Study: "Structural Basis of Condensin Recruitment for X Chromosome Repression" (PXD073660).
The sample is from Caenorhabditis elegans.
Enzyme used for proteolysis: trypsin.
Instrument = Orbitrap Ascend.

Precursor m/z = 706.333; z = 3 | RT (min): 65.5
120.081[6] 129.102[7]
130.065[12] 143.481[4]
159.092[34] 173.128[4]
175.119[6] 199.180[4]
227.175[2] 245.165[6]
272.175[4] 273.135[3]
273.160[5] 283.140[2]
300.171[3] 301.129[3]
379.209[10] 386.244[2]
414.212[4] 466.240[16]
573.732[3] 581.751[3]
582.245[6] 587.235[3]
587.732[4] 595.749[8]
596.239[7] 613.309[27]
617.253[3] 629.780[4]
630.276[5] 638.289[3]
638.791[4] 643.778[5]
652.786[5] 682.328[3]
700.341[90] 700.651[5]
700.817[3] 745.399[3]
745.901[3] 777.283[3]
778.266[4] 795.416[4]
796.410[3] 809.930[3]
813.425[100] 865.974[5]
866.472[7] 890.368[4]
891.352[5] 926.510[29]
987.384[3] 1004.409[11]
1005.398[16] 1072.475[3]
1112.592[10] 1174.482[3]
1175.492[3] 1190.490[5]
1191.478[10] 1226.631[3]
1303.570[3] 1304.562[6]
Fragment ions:
y1	175.119
y3	379.209
y4	466.240
y5	613.309
y6	700.341
y7	813.425
y8	926.510
y9	1112.592
y10	1226.631
b6	617.253
b7	777.283
b8	890.368
b9	1004.409
b10	1190.490
b10^2+	595.749
b11	1303.570
y6-H2O	682.328
y7-H2O	795.416
b3-NH3	283.140
b9-NH3	987.384
b10-NH3^2+	587.235
b11-NH3^2+	643.778
a3	272.175
internal LL-CO	199.180
internal LL	227.175
internal NW-CO	273.135
internal WL	300.171
internal NW	301.129
internal LNW	414.212
Imm-F	120.081
Imm-W	159.092
b10-NH3^2+ 13C	587.732
b11 13C	1304.562
Shortlist:
#1 GNKDSDC(+57.02)LNWLLSFSGFR with an M+1 precursor [weak]
#2 GNKDSDC(+57.02)LN(+0.98)WLLSFSGFR [very weak]
#3 GN(+0.98)KDSDC(+57.02)LNWLLSFSGFR [very weak]
Neutral mass: 2115.977 Da (M+1 peak)